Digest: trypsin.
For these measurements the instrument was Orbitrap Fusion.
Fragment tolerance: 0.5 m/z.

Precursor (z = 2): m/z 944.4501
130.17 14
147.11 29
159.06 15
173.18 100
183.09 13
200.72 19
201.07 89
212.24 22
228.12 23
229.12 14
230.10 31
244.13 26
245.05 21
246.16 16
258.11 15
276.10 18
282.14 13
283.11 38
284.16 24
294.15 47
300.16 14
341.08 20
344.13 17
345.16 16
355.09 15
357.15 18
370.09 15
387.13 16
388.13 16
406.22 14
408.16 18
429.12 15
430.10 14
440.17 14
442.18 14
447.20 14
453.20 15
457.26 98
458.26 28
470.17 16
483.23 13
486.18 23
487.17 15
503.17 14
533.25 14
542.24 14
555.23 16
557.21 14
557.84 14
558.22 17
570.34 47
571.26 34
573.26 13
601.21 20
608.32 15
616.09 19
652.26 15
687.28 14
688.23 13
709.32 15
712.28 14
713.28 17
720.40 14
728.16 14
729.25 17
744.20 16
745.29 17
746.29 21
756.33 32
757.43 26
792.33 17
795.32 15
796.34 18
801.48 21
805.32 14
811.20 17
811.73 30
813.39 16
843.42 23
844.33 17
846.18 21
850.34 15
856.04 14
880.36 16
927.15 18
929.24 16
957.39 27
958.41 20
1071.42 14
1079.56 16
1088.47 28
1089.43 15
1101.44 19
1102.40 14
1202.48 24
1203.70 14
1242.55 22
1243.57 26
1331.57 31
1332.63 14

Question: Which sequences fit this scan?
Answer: SLLDQENMNSWIYFK - confident, 99%

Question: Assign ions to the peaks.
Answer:
  147.11 y1
  294.15 y2
  457.26 y3
  570.34 y4
  756.33 y5
  843.42 y6
  957.39 y7
  1088.47 y8
  1202.48 y9
  1331.57 y10
  201.07 b2
  429.12 b4
  557.21 b5
  276.10 y2-H2O
  440.17 y3-NH3
  1071.42 y8-NH3
  183.09 b2-H2O
  173.18 a2
  159.06 imm. W
  458.26 y3 13C
  958.41 y7 13C
  1089.43 y8 13C
  1332.63 y10 13C

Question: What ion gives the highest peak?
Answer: m/z 173.18 = a2; the first 2 residues (SL), charge 1+, minus CO.

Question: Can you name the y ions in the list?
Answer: y1, y2, y3, y4, y5, y6, y7, y8, y9 and y10.

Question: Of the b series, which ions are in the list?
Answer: b2, b4 and b5.